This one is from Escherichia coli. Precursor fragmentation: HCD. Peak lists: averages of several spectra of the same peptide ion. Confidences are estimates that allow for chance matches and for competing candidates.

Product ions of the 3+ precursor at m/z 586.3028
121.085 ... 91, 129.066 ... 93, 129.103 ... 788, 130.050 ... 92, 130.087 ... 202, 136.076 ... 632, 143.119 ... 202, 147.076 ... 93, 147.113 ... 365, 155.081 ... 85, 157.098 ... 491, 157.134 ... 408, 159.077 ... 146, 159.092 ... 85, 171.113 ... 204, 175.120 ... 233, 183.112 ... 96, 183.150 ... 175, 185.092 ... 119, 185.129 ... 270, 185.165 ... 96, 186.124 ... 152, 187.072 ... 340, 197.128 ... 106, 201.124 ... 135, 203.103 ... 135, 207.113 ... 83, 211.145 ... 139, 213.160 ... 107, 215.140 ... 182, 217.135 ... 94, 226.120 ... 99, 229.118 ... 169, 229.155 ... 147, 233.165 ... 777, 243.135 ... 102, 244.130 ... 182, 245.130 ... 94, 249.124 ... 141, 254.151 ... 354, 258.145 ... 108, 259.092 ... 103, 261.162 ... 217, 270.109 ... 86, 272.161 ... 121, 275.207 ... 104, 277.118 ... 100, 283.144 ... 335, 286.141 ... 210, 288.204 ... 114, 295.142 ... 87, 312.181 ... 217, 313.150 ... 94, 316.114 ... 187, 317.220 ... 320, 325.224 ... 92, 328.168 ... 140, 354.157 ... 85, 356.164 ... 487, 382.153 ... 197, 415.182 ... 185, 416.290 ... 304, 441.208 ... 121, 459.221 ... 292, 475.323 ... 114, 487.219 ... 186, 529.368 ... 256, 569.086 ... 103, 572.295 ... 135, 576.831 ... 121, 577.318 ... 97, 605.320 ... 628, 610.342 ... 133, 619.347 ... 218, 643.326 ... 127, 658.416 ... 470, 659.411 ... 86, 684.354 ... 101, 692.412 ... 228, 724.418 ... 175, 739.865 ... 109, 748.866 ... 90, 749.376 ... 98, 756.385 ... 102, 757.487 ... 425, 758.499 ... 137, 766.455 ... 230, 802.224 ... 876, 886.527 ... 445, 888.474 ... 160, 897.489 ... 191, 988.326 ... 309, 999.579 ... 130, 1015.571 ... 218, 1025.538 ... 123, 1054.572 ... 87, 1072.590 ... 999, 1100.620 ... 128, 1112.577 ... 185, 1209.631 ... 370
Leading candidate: LFEGTPSQMYQSLKK
Posterior probability: 99%
Formula: C79H125N19O24S
Share of listed intensity explained: 27%
Backbone bonds with an ion: 10 of 14
Order not shown by the fragments: L1-F2, G4-T5, Y10-Q11, S12-L13
Peak assignments:
y1: 147.113
y2: 275.207
y4: 475.323
y6: 766.455
y7: 897.489
y8: 1025.538
y9: 1112.577
y10: 1209.631
y10^2+: 605.320
y12^2+: 684.354
y13^2+: 748.866
b2: 261.162
y1-H2O: 129.103
y1-NH3: 130.087
y13-H2O^2+: 739.865
a2: 233.165
int TPS: 286.141
int PSQ-H2O: 295.142
int PSQ: 313.150
Y immonium: 136.076
y13^2+ iso1: 749.376